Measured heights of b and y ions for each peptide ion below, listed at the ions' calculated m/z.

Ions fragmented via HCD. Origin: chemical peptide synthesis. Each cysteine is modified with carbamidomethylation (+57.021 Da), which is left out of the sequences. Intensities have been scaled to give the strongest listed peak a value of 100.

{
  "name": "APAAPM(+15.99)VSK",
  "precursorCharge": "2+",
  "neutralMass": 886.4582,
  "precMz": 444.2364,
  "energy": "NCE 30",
  "peaks": [[147.113, 28, "y1"], [169.097, 35, "b2"], [234.145, 5, "y2"], [240.134, 20, "b3"], [289.154, 5, "y5++"], [311.171, 5, "b4"], [408.718, 100, "y8++"], [577.301, 32, "y5"], [648.339, 16, "y6"], [719.376, 40, "y7"]]
}

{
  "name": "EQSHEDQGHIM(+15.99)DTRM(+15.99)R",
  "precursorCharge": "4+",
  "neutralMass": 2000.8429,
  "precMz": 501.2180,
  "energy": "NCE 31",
  "peaks": [[175.119, 2, "y1"], [258.108, 3, "b2"], [290.155, 100, "y4++"], [364.508, 2, "y8+++"], [383.515, 1, "y9+++"], [421.186, 5, "y6++"], [426.201, 2, "y10+++"], [464.543, 1, "y11+++"], [477.728, 5, "y7++"], [482.199, 1, "b4"], [507.558, 1, "y12+++"], [524.708, 4, "b9++"], [546.258, 3, "y8++"], [553.244, 6, "y13+++"], [574.769, 3, "y9++"], [581.250, 1, "b10++"], [582.255, 13, "y14+++"], [611.242, 1, "b5"], [638.798, 1, "y10++"], [696.311, 2, "y11++"], [712.281, 6, "b12++"], [726.269, 4, "b6"], [760.833, 5, "y12++"], [854.328, 1, "b7"], [911.349, 2, "b8"], [1048.408, 1, "b9"]]
}

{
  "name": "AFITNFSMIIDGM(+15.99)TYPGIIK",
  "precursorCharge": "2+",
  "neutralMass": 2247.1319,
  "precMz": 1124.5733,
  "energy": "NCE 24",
  "peaks": [[219.113, 26, "b2"], [260.197, 29, "y2"], [527.355, 100, "y5"], [694.356, 24, "b6"], [791.466, 20, "y7"], [908.455, 24, "y16++"], [995.523, 24, "y9"], [1025.512, 20, "b9"], [1110.550, 57, "y10"], [1138.597, 23, "b10"], [1223.634, 67, "y11"], [1336.718, 74, "y12"], [1457.680, 18, "b13"], [1467.759, 54, "y13"], [1554.791, 58, "y14"], [1701.859, 22, "y15"], [1815.902, 22, "y16"]]
}

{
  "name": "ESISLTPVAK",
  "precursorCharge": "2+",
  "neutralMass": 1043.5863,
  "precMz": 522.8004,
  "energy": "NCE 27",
  "peaks": [[147.113, 6, "y1"], [217.082, 19, "b2"], [218.150, 9, "y2"], [317.218, 2, "y3"], [330.166, 6, "b3"], [358.221, 1, "y7++"], [414.271, 36, "y4"], [414.763, 10, "y8++"], [417.198, 8, "b4"], [458.279, 1, "y9++"], [515.319, 100, "y5"], [530.282, 1, "b5"], [628.403, 53, "y6"], [631.330, 1, "b6"], [715.435, 100, "y7"], [828.519, 20, "y8"], [915.551, 2, "y9"]]
}

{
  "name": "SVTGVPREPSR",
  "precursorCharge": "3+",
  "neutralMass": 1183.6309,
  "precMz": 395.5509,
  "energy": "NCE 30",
  "peaks": [[175.119, 5, "y1"], [187.108, 9, "b2"], [288.155, 1, "b3"], [359.204, 7, "y3"], [371.204, 8, "y6++"], [420.738, 2, "y7++"], [449.249, 14, "y8++"], [488.246, 1, "y4"], [499.773, 100, "y9++"], [505.767, 1, "b10++"], [549.307, 2, "y10++"], [741.400, 1, "y6"]]
}

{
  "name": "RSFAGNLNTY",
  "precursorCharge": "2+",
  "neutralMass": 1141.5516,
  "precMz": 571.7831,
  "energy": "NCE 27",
  "peaks": [[182.081, 40, "y1"], [244.140, 1, "b2"], [283.129, 49, "y2"], [317.159, 3, "b6++"], [373.701, 10, "b7++"], [391.209, 7, "b3"], [397.172, 3, "y3"], [430.722, 4, "b8++"], [462.246, 20, "b4"], [481.246, 56, "b9++"], [519.267, 10, "b5"], [633.310, 73, "b6"], [746.394, 83, "b7"], [860.437, 100, "b8"], [961.485, 33, "b9"]]
}

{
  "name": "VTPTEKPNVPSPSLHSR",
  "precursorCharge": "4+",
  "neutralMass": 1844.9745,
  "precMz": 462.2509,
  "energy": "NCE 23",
  "peaks": [[175.119, 1, "y1"], [200.109, 1, "y3++"], [201.123, 25, "b2"], [256.651, 1, "y4++"], [262.151, 1, "y2"], [294.159, 1, "y8+++"], [348.693, 10, "y6++"], [392.209, 1, "y7++"], [397.547, 1, "y11+++"], [399.210, 2, "y3"], [440.735, 19, "y8++"], [483.260, 1, "y13+++"], [490.270, 1, "y9++"], [512.294, 1, "y4"], [516.943, 5, "y14+++"], [549.293, 100, "y15+++"], [582.976, 2, "y16+++"], [595.817, 2, "y11++"], [599.326, 1, "y5"], [659.865, 1, "y12++"], [696.379, 8, "y6"], [724.386, 2, "y13++"], [724.393, 2, "b14++"], [774.910, 3, "y14++"], [783.411, 3, "y7"], [880.464, 9, "y8"]]
}

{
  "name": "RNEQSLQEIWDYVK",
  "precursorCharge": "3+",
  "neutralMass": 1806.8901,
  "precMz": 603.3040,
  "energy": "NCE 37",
  "peaks": [[147.113, 20, "y1"], [246.181, 15, "y2"], [264.630, 3, "b4++"], [271.151, 8, "b2"], [308.146, 9, "b5++"], [355.679, 2, "y5++"], [400.194, 25, "b3"], [409.245, 25, "y3"], [493.239, 4, "b8++"], [524.271, 28, "y4"], [528.253, 38, "b4"], [615.284, 100, "b5"], [710.351, 48, "y5"], [728.369, 46, "b6"], [823.435, 20, "y6"], [856.427, 17, "b7"], [952.477, 17, "y7"], [985.470, 32, "b8"], [1080.536, 6, "y8"], [1098.554, 3, "b9"]]
}

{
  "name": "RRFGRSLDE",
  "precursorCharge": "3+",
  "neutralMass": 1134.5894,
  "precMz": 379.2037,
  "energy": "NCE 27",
  "peaks": [[148.060, 100, "y1"], [157.108, 34, "b2++"], [230.643, 7, "b3++"], [259.153, 4, "b4++"], [263.087, 56, "y2"], [313.210, 3, "b2"], [337.204, 18, "b5++"], [380.720, 8, "b6++"], [437.262, 45, "b7++"], [490.251, 5, "y8++"], [494.775, 22, "b8++"], [676.326, 21, "y6"], [823.394, 21, "y7"]]
}

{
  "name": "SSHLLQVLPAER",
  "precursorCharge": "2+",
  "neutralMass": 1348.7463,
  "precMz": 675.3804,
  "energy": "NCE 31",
  "peaks": [[175.119, 14, "y1"], [312.130, 66, "b3"], [425.214, 45, "b4"], [472.251, 40, "y4"], [538.298, 20, "b5"], [585.336, 26, "y5"], [588.348, 24, "y10++"], [666.357, 23, "b6"], [684.404, 35, "y6"], [765.425, 14, "b7"], [812.462, 64, "y7"], [878.509, 8, "b8"], [925.547, 100, "y8"], [1038.631, 43, "y9"]]
}

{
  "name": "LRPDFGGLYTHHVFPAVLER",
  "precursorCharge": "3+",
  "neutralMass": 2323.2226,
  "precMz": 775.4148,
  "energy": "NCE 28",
  "peaks": [[175.119, 29, "y1"], [270.192, 7, "b2"], [482.272, 19, "b4"], [534.303, 48, "y9++"], [602.833, 9, "y10++"], [629.322, 11, "b11++"], [684.404, 46, "y6"], [697.852, 59, "b12++"], [734.888, 7, "y12++"], [747.386, 58, "b13++"], [820.920, 34, "b14++"], [831.472, 100, "y7"], [856.468, 7, "b8"], [930.541, 61, "y8"], [1019.531, 21, "b9"], [1028.026, 26, "y18++"], [1067.600, 25, "y9"], [1120.579, 22, "b10"], [1257.637, 34, "b11"]]
}

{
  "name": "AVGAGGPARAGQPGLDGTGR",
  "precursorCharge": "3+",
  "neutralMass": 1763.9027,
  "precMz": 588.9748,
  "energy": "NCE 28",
  "peaks": [[171.113, 13, "b2"], [175.119, 1, "y1"], [228.134, 10, "b3"], [299.171, 4, "b4"], [356.193, 1, "b5"], [386.701, 16, "y8++"], [390.210, 5, "y4"], [413.214, 1, "b6"], [433.236, 1, "b11++"], [497.265, 2, "b12++"], [505.237, 4, "y5"], [545.791, 1, "b13++"], [574.302, 1, "b14++"], [581.304, 1, "b8"], [592.810, 1, "y12++"], [618.321, 1, "y6"], [675.342, 2, "y7"], [676.855, 11, "y14++"], [705.366, 12, "y15++"], [733.877, 46, "y16++"], [769.395, 10, "y17++"], [772.395, 11, "y8"], [797.906, 100, "y18++"], [865.464, 1, "b11"], [993.522, 5, "b12"]]
}

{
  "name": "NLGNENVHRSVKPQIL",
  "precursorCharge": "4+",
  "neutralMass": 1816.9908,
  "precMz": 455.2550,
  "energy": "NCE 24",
  "peaks": [[132.102, 23, "y1"], [228.134, 12, "b2"], [245.186, 4, "y2"], [285.156, 1, "b3"], [430.926, 2, "y11+++"], [470.297, 2, "y4"], [470.801, 4, "y8++"], [473.940, 2, "y12+++"], [511.955, 8, "y13+++"], [525.278, 23, "b14+++"], [530.962, 100, "y14+++"], [539.330, 11, "y9++"], [562.973, 6, "b15+++"], [568.657, 18, "y15+++"], [588.864, 4, "y10++"], [645.886, 5, "y11++"], [674.858, 1, "b12++"], [710.407, 6, "y12++"], [767.428, 1, "y13++"], [795.939, 3, "y14++"]]
}